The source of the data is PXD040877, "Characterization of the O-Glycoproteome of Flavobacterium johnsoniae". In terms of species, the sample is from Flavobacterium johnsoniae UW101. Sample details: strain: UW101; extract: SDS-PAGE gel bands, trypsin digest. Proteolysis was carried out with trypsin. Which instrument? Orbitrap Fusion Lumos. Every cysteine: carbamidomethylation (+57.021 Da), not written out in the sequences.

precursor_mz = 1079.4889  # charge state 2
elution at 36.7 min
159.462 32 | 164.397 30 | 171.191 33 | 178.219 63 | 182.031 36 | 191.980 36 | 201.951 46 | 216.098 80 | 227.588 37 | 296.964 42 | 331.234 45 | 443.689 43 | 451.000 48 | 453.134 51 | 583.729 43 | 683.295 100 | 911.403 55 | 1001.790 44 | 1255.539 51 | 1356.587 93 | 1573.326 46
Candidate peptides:
* TNLSGTDITSQEIDSFCNR (0.90)
Modified residues: only the fixed ones
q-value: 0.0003
Protein: Uncharacterized protein (Fjoh_3246, A5FEV3)
Residues: 1560-1578
Measured neutral mass: 2156.963 Da
Explained peaks:
683.295,y5
1356.587,y11
216.098,b2
911.403,y7
1255.539,y10